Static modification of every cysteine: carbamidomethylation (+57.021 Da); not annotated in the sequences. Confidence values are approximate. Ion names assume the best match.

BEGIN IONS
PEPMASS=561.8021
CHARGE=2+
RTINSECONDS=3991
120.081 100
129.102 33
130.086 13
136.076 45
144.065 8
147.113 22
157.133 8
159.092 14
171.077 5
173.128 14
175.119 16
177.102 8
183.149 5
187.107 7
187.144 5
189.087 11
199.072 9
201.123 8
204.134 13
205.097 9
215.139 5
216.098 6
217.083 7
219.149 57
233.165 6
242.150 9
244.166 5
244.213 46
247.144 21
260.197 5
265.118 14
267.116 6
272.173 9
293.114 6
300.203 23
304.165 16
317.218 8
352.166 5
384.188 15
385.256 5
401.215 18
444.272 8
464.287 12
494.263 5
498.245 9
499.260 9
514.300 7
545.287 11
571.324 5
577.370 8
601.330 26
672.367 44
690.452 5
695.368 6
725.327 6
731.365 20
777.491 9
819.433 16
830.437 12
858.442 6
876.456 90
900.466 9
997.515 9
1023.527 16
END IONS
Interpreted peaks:
- imm(F), 120.081
- int(SI-CO), 173.128
- y1, 175.119
- int(FG-CO), 177.102
- int(SI), 201.123
- int(FG), 205.097
- a2, 219.149
- b2, 247.144
- b3, 304.165
- int(FGF), 352.166
- y3-NH3, 384.188
- y3, 401.215
- y4, 514.300
- y5, 601.330
- y6, 672.367
- b8, 819.433
- y8-H2O, 858.442
- y8, 876.456
- y9, 1023.527
Hits:
  VFGFASIPER | 99%
Molecular formula: C53H79N13O14
Error: +2.4 ppm
Matched intensity: 50%
Bonds covered: 9 of 9
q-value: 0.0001
Protein match: Serine protease inhibitor, putative (EHI_119330, C4M4Y1)
Location: 61-70
Residues whose order the peaks leave open: none

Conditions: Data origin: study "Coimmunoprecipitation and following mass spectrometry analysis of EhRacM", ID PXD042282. The biological material was derived from Entamoeba histolytica HM-1:IMSS. Recorded for this sample: strain: HM-1:IMSS; material: trophozoites; genotype: empty vector (pEhEx-HA mock); treatment: DSP crosslinking; medium: BIS medium; extract: anti-HA co-immunoprecipitation eluate. Proteins were digested with trypsin. The data come from Orbitrap Fusion Lumos.